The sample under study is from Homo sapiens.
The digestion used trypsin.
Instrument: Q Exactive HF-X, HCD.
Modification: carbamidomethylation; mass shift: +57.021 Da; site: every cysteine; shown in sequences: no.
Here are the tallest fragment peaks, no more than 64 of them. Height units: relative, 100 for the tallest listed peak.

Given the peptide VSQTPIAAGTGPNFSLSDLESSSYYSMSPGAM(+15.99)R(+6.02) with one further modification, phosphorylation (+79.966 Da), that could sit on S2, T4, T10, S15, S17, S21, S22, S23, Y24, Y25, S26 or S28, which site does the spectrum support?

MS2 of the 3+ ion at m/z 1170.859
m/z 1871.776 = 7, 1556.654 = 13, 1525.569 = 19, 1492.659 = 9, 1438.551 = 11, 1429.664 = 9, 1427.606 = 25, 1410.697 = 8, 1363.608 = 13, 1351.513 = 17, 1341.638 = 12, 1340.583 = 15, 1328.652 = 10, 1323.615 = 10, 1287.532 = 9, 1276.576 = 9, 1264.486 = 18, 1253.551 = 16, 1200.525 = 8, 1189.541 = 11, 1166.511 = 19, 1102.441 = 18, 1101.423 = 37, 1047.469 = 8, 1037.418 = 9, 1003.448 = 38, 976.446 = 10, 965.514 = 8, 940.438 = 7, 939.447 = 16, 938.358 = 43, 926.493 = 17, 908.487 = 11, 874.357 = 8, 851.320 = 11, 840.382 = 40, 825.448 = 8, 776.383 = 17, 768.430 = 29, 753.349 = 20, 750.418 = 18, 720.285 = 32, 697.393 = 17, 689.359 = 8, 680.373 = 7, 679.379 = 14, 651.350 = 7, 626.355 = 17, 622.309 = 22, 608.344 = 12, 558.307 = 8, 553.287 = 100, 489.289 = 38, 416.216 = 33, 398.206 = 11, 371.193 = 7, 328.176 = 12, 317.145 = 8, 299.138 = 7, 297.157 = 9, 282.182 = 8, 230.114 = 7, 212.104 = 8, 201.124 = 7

Site = S28; peptide = VSQTPIAAGTGPNFSLSDLESSSYYSMS(+79.97)PGAM(+15.99)R(+6.02). On the basis of y6 at 720.285 and y7 at 851.320, the site that fits is S28, not S26. Judged by y6 at 720.285, y7 at 851.320 and y8 at 938.358, the fit is to S28 and not to Y25. Placement on S28 fits y6 at 720.285, y8 at 938.358 and y9 at 1101.423; placement on Y24 does not.

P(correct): 99%
Fragment matches:
m/z 201.124: internal SL
m/z 212.104: internal PN
m/z 230.114: internal QT
m/z 282.182: internal PIA
m/z 297.157: b3-H2O
m/z 299.138: internal SQT-H2O
m/z 317.145: internal SQT
m/z 328.176: y2
m/z 398.206: b4-H2O
m/z 416.216: b4
m/z 489.289: y5-CH4SO
m/z 553.287: y5
m/z 608.344: b6-H2O
m/z 622.309: y6-H3PO4
m/z 626.355: b6
m/z 679.379: b7-H2O
m/z 680.373: b7-NH3
m/z 697.393: b7
m/z 720.285: y6
m/z 750.418: b8-H2O
m/z 753.349: y7-H3PO4
m/z 768.430: b8
m/z 825.448: b9
m/z 840.382: y8-H3PO4
m/z 851.320: y7
m/z 874.357: y8-CH4SO
m/z 908.487: b10-H2O
m/z 926.493: b10
m/z 938.358: y8
m/z 965.514: b11-H2O
m/z 1003.448: y9-H3PO4
m/z 1037.418: y9-CH4SO
m/z 1101.423: y9
m/z 1166.511: y10-H3PO4
m/z 1253.551: y11-H3PO4
m/z 1264.486: y10
m/z 1340.583: y12-H3PO4
m/z 1351.513: y11
m/z 1410.697: b15-H2O
m/z 1427.606: y13-H3PO4
m/z 1438.551: y12
m/z 1525.569: y13
m/z 1556.654: y14-H3PO4
m/z 1871.776: y17-H3PO4